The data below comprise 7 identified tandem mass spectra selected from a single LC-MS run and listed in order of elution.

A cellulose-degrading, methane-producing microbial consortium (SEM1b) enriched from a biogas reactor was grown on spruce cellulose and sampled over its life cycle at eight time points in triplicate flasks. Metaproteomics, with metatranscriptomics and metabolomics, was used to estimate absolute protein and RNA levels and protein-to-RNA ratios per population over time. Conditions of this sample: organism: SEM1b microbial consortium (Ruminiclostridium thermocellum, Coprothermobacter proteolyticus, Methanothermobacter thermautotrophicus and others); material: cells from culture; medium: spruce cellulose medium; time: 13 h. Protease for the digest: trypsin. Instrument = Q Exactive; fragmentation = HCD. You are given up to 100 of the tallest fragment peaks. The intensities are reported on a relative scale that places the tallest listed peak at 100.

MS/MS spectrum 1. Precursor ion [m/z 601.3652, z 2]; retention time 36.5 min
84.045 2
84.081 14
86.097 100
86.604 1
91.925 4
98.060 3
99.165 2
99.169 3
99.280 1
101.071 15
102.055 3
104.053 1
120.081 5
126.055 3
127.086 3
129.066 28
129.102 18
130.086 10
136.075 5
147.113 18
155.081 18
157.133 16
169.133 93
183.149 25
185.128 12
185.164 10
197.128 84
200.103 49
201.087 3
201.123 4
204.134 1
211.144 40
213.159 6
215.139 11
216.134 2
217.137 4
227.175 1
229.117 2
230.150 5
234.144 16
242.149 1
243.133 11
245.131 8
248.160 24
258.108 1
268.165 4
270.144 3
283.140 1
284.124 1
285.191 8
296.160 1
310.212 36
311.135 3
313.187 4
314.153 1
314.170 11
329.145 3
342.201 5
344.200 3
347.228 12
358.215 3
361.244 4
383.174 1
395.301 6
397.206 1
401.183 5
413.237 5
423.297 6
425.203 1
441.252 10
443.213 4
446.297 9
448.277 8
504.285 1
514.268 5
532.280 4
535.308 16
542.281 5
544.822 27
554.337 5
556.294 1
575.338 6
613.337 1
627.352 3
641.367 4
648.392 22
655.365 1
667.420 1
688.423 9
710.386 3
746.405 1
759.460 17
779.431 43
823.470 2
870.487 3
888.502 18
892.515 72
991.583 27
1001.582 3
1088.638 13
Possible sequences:
1. IPVIMLSSITK, probability 99%
Mods: none; Explained intensity: 67%; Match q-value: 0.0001; Organism: Acetivibrio thermocellus
Matched peaks:
* 84.081 = imm. K-NH3
* 86.097 = imm. L/I
* 104.053 = imm. M
* 129.102 = y1-H2O
* 130.086 = y1-NH3
* 147.113 = y1
* 169.133 = int PV-CO
* 183.149 = a2
* 185.164 = int VI-CO
* 197.128 = int PV
* 201.123 = int LS
* 211.144 = b2
* 213.159 = int VI
* 215.139 = int IT
* 217.137 = int IM-CO
* 230.150 = y2-H2O
* 245.131 = int IM
* 248.160 = y2
* 310.212 = b3
* 344.200 = int VIM
* 358.215 = int IML
* 361.244 = y3
* 395.301 = a4
* 423.297 = b4
* 441.252 = int PVIM
* 448.277 = y4
* 535.308 = y5
* 544.822 = y10++
* 554.337 = b5
* 641.367 = int PVIMLS
* 648.392 = y6
* 667.420 = b6
* 779.431 = y7
* 823.470 = b8-H2O
* 892.515 = y8
* 991.583 = y9
* 1088.638 = y10

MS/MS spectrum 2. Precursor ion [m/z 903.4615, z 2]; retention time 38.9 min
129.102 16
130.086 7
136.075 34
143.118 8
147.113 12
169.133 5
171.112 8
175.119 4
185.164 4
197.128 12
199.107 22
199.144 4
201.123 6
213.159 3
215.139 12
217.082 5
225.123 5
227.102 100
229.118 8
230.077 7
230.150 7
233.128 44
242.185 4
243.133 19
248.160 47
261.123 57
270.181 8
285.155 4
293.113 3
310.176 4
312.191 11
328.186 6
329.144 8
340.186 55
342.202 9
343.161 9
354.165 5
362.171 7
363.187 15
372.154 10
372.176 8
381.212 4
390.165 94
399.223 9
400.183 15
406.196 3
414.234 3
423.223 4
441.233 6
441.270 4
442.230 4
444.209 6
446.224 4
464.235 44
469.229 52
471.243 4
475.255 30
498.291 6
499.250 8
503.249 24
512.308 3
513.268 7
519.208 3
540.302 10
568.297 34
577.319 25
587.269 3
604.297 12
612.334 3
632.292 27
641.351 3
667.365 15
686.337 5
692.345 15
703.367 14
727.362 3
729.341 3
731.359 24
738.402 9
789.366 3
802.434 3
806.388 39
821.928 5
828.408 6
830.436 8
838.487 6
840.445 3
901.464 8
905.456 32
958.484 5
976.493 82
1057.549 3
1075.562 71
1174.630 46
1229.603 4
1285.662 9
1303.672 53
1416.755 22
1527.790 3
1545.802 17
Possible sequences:
1. YPEIEVVAVNDITDTK, probability 99%
Mods: none; Explained intensity: 91%; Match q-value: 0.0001; Organism: Coprothermobacter proteolyticus
Matched peaks:
* 129.102 = y1-H2O
* 130.086 = y1-NH3
* 136.075 = imm. Y
* 143.118 = int VA-CO
* 147.113 = y1
* 171.112 = int VA
* 197.128 = int IT-H2O
* 199.107 = int PE-CO
* 199.144 = int VV
* 201.123 = int EV-CO
* 215.139 = int IT
* 217.082 = int TD
* 225.123 = int EI-H2O
* 227.102 = int PE
* 229.118 = int EV
* 230.077 = int ND
* 230.150 = y2-H2O
* 233.128 = a2
* 243.133 = int EI
* 248.160 = y2
* 261.123 = b2
* 270.181 = int VVA
* 285.155 = int AVN
* 310.176 = int EVV-H2O
* 328.186 = int EVV
* 329.144 = int VND
* 340.186 = int PEI
* 342.202 = int IEV
* 343.161 = int NDI
* 354.165 = int EIE-H2O
* 362.171 = a3
* 363.187 = y3
* 372.154 = b3-H2O
* 372.176 = int EIE
* 390.165 = b3
* 399.223 = int EVVA
* 400.183 = int AVND
* 441.270 = int IEVV
* 442.230 = int VNDI
* 444.209 = int NDIT
* 446.224 = y4-H2O
* 464.235 = y4
* 469.229 = int PEIE
* 471.243 = int EIEV
* 475.255 = a4
* 503.249 = b4
* 568.297 = int PEIEV
* 577.319 = y5
* 604.297 = a5
* 632.292 = b5
* 667.365 = int PEIEVV
* 692.345 = y6
* 703.367 = a6
* 731.359 = b6
* 789.366 = y7-NH3
* 802.434 = a7
* 806.388 = y7
* 821.928 = y15++
* 830.436 = b7
* 901.464 = b8
* 905.456 = y8
* 958.484 = y9-H2O
* 976.493 = y9
* 1057.549 = y10-H2O
* 1075.562 = y10
* 1174.630 = y11
* 1229.603 = b11
* 1285.662 = y12-H2O
* 1303.672 = y12
* 1416.755 = y13
* 1527.790 = y14-H2O
* 1545.802 = y14

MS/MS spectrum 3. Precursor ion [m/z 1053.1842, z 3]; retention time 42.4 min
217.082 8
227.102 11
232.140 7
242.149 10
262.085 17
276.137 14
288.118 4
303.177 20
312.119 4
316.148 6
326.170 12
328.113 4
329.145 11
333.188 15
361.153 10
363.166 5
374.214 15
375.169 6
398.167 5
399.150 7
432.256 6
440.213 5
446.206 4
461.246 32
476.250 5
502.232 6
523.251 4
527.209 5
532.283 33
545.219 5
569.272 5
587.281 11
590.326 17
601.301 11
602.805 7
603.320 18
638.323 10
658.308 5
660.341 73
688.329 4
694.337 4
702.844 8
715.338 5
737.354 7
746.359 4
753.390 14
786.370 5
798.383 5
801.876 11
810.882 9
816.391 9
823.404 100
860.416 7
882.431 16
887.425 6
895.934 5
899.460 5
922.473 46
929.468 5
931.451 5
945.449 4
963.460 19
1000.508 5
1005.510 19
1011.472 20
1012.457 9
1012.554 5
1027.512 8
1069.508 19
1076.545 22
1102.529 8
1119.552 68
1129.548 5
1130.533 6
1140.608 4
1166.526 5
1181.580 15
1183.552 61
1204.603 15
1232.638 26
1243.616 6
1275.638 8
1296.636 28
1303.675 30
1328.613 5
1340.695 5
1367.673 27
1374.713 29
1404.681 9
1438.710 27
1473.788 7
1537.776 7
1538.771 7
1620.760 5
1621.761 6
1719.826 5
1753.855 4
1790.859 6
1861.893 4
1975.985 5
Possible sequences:
1. KM[+15.9949]PEVGGTFIQAESEVAAINM[+15.9949]VYGAASAGAR, probability 99%
Mods: oxidation on M2 and oxidation on M21; Explained intensity: 81%; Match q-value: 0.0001; Organism: Acetivibrio thermocellus
Matched peaks:
* 217.082 = int ES
* 227.102 = int PE
* 242.149 = int IQ
* 262.085 = int NM[+15.9949]
* 276.137 = b2
* 288.118 = int AES
* 303.177 = y3
* 316.148 = int SEV
* 326.170 = int PEV
* 329.145 = int QAE
* 361.153 = int NM[+15.9949]V
* 363.166 = int GGTF
* 374.214 = y4
* 375.169 = int INM[+15.9949]
* 440.213 = int PEVGG
* 446.206 = int AINM[+15.9949]
* 461.246 = y5
* 502.232 = b4
* 532.283 = y6
* 601.301 = b5
* 602.805 = b11++
* 603.320 = y7
* 638.323 = b12++
* 660.341 = y8
* 694.337 = b13-NH3++
* 702.844 = b13++
* 715.338 = b7
* 737.354 = b14-H2O++
* 746.359 = b14++
* 798.383 = b8-H2O
* 801.876 = b15-H2O++
* 810.882 = b15++
* 816.391 = b8
* 823.404 = y9
* 860.416 = b16++
* 887.425 = b17-NH3++
* 895.934 = b17++
* 899.460 = b9-CH4SO
* 922.473 = y10
* 931.451 = b18++
* 945.449 = b9-H2O
* 963.460 = b9
* 1005.510 = y11-CH4SO
* 1069.508 = y11
* 1076.545 = b10
* 1119.552 = y12-CH4SO
* 1140.608 = b11-CH4SO
* 1166.526 = y12-NH3
* 1183.552 = y12
* 1204.603 = b11
* 1232.638 = y13-CH4SO
* 1275.638 = b12
* 1296.636 = y13
* 1303.675 = y14-CH4SO
* 1367.673 = y14
* 1374.713 = y15-CH4SO
* 1404.681 = b13
* 1438.710 = y15
* 1473.788 = y16-CH4SO
* 1537.776 = y16
* 1538.771 = y16 iso1
* 1620.760 = b15
* 1621.761 = b15 iso1
* 1719.826 = b16
* 1753.855 = y18
* 1790.859 = b17
* 1861.893 = b18

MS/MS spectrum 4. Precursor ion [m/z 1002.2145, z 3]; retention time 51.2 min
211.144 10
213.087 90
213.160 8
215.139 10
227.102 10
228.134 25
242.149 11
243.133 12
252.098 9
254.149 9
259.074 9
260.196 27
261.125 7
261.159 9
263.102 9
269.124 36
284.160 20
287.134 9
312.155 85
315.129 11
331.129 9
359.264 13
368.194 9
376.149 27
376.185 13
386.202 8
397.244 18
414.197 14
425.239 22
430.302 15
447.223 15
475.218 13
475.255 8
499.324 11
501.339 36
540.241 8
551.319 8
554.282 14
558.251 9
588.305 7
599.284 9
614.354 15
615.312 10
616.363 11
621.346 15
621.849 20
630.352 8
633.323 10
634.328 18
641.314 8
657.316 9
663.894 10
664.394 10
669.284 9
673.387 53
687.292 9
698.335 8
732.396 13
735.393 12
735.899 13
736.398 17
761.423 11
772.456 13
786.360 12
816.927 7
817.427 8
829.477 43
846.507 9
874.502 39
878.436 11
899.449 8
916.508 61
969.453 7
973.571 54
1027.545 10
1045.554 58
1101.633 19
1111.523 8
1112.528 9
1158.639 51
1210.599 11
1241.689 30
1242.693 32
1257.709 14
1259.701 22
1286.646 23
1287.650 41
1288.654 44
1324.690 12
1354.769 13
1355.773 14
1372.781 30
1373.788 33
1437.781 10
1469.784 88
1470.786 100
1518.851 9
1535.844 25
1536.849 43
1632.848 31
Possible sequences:
1. KIGTVDFLVQGTIYPDVIESGVGDAAVIK, probability 99%
Mods: none; Explained intensity: 74%; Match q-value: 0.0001; Organism: Acetivibrio thermocellus
Matched peaks:
* 213.087 = int PD
* 213.160 = int LV
* 215.139 = int TI
* 228.134 = int VQ
* 242.149 = int AAV
* 243.133 = int IE
* 260.196 = y2
* 261.125 = int YP
* 261.159 = int FL
* 263.102 = int DF
* 269.124 = int QGT-H2O
* 287.134 = int QGT
* 312.155 = int PDV
* 315.129 = int GDAA
* 359.264 = y3
* 376.149 = int YPD
* 376.185 = int DFL
* 386.202 = int VQGT
* 425.239 = int PDVI
* 430.302 = y4
* 475.218 = int YPDV
* 475.255 = int VDFL
* 499.324 = b5
* 501.339 = y5
* 551.319 = b10++
* 554.282 = int PDVIE
* 614.354 = b6
* 616.363 = y6
* 621.346 = b12-H2O++
* 621.849 = b12-H2O++ iso1
* 630.352 = b12++
* 641.314 = int PDVIES
* 673.387 = y7
* 735.393 = y15++
* 735.899 = y15++ iso1
* 736.398 = y15++ iso2
* 761.423 = b7
* 772.456 = y8
* 816.927 = y16++
* 817.427 = y16++ iso1
* 829.477 = y9
* 846.507 = a8
* 874.502 = b8
* 916.508 = y10
* 973.571 = b9
* 1027.545 = y11-H2O
* 1045.554 = y11
* 1101.633 = b10
* 1241.689 = b12-H2O
* 1242.693 = b12-H2O iso1
* 1257.709 = y13
* 1259.701 = b12
* 1354.769 = b13-H2O
* 1355.773 = b13-H2O iso1
* 1372.781 = b13
* 1373.788 = b13 iso1
* 1469.784 = y15
* 1470.786 = y15 iso1
* 1535.844 = b14
* 1536.849 = b14 iso1
* 1632.848 = y16

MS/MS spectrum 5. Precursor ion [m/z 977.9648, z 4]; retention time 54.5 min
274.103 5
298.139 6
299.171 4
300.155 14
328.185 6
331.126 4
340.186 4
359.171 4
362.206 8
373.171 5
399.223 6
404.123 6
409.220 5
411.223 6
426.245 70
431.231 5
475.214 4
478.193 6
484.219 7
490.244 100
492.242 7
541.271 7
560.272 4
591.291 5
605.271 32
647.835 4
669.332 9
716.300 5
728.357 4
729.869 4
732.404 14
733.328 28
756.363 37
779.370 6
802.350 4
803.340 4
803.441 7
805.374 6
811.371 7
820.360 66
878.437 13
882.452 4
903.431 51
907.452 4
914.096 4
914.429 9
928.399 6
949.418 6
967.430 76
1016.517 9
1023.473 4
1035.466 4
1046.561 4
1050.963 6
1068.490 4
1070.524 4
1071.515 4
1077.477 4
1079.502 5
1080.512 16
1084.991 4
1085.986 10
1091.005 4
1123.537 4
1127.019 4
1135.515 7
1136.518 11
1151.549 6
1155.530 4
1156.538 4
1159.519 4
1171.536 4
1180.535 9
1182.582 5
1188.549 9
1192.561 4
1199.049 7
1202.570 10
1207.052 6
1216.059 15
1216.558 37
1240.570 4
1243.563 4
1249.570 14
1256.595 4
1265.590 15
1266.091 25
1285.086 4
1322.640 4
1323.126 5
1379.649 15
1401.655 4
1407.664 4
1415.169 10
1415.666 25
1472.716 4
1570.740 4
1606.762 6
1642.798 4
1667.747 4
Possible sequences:
1. LFTSESVTEGHPDKIC[+57.0215]DQISDAVLDAIFSQDPM[+15.9949]AR, probability 90%
Mods: carbamidomethylation on C16 and oxidation on M33; Explained intensity: 71%; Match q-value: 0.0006; Organism: Acetivibrio thermocellus
Matched peaks:
* 274.103 = int SDA
* 300.155 = int LDA
* 328.185 = int VLD
* 331.126 = int SQD
* 362.206 = b3
* 373.171 = int SDAV
* 399.223 = int DAVL
* 404.123 = int C[+57.0215]DQ
* 426.245 = y4-CH4SO
* 431.231 = b4-H2O
* 475.214 = y8-H2O++
* 478.193 = int FSQD
* 484.219 = y8++
* 490.244 = y4
* 541.271 = y5-CH4SO
* 560.272 = b5-H2O
* 605.271 = y5
* 669.332 = y6-CH4SO
* 716.300 = y6-NH3
* 733.328 = y6
* 756.363 = y7-CH4SO
* 802.350 = y7-H2O
* 803.340 = y7-NH3
* 820.360 = y7
* 903.431 = y8-CH4SO
* 949.418 = y8-H2O
* 967.430 = y8
* 1016.517 = y9-CH4SO
* 1079.502 = b19++
* 1080.512 = y9
* 1151.549 = y10
* 1171.536 = b21-H2O++
* 1180.535 = b21++
* 1188.549 = b11
* 1207.052 = b22-H2O++
* 1216.059 = b22++
* 1216.558 = b22++ iso1
* 1256.595 = b23-H2O++
* 1265.590 = b23++
* 1266.091 = b23++ iso1
* 1379.649 = y12
* 1415.169 = b26++
* 1415.666 = b26++ iso1

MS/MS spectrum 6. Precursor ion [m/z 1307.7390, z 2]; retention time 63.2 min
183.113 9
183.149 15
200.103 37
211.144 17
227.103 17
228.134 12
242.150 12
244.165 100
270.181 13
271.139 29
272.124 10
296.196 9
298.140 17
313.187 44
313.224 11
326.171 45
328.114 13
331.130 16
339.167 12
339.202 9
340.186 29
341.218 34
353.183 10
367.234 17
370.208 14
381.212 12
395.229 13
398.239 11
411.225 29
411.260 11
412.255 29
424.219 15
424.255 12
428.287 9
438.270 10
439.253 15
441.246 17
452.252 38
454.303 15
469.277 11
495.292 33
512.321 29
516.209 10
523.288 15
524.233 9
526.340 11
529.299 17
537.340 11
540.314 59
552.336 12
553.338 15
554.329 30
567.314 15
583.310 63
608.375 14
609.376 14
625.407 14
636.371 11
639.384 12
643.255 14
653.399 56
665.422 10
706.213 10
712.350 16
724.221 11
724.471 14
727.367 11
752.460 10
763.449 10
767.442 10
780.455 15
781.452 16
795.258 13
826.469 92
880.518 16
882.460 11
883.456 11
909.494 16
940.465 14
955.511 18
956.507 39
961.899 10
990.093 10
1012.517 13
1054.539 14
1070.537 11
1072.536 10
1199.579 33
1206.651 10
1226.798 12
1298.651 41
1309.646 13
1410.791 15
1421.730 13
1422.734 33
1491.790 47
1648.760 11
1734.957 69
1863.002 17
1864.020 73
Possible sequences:
1. VGLAQALVGAPEVLILDEPTVGLDPK, probability 90%
Mods: none; Explained intensity: 46%; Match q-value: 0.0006; Organism: Thermoclostridium stercorarium
Matched peaks:
* 228.134 = int VGA
* 242.150 = int GLA
* 244.165 = y2
* 270.181 = b3
* 271.139 = int AQA
* 298.140 = int APE
* 313.187 = int LAQ
* 313.224 = a4
* 326.171 = int PEV
* 341.218 = b4
* 370.208 = int GLAQ
* 412.255 = int QALV
* 439.253 = int PEVL
* 452.252 = b5-NH3
* 469.277 = b5
* 512.321 = a6
* 523.288 = b6-NH3
* 529.299 = y5
* 540.314 = b6
* 552.336 = int PEVLI
* 583.310 = int PTVGLD
* 625.407 = a7
* 636.371 = b7-NH3
* 653.399 = b7
* 665.422 = int PEVLIL
* 724.471 = a8
* 752.460 = b8
* 826.469 = y8
* 880.518 = b10
* 955.511 = y9
* 1070.537 = y10
* 1734.957 = y16
* 1863.002 = y18

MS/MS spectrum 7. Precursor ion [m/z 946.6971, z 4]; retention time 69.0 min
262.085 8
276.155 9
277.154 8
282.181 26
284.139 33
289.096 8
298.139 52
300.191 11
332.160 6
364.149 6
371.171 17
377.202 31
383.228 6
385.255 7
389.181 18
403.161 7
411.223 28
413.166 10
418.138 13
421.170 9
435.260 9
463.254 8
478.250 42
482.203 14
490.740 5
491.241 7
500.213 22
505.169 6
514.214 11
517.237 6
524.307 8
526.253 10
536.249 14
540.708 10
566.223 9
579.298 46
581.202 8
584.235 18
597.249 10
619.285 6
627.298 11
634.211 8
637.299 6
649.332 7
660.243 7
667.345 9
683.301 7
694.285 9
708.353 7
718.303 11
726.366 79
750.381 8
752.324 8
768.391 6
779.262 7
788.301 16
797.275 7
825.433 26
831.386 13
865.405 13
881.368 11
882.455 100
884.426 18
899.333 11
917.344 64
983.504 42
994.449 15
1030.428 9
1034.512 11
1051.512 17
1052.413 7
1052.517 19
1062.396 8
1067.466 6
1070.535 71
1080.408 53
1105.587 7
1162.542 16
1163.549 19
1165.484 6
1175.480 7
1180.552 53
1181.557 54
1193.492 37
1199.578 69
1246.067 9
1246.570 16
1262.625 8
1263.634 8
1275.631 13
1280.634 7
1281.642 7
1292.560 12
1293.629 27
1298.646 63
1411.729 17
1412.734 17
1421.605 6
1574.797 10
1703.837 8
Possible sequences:
1. ISVYGFTDPAEIPWSEC[+57.0215]GAEYIVESTGVFTTTEK, probability 99%
Mods: carbamidomethylation on C17; Explained intensity: 67%; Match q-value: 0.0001; Organism: Acetivibrio thermocellus
Matched peaks:
* 276.155 = y2
* 277.154 = int YI
* 282.181 = b3-H2O
* 284.139 = int PW
* 289.096 = int C[+57.0215]GA
* 298.139 = int PAE
* 300.191 = b3
* 364.149 = int FTD
* 371.171 = int PWS
* 377.202 = y3
* 403.161 = int WSE
* 411.223 = int PAEI
* 413.166 = int DPAE
* 418.138 = int EC[+57.0215]GA
* 421.170 = int GFTD
* 435.260 = a4
* 463.254 = b4
* 478.250 = y4
* 500.213 = int PWSE
* 579.298 = y5
* 649.332 = b6-H2O
* 660.243 = int PWSEC[+57.0215]
* 667.345 = b6
* 708.353 = y6-H2O
* 726.366 = y6
* 750.381 = b7-H2O
* 768.391 = b7
* 825.433 = y7
* 865.405 = b8-H2O
* 882.455 = y8
* 983.504 = y9
* 1051.512 = b10
* 1052.517 = y10-H2O
* 1070.535 = y10
* 1162.542 = b11-H2O
* 1163.549 = b11-H2O iso1
* 1180.552 = b11
* 1181.557 = y11-H2O
* 1199.578 = y11
* 1246.067 = y22++
* 1246.570 = y22++ iso1
* 1275.631 = b12-H2O
* 1280.634 = y12-H2O
* 1281.642 = y12-H2O iso1
* 1293.629 = b12
* 1298.646 = y12
* 1411.729 = y13
* 1412.734 = y13 iso1
* 1574.797 = y14
* 1703.837 = y15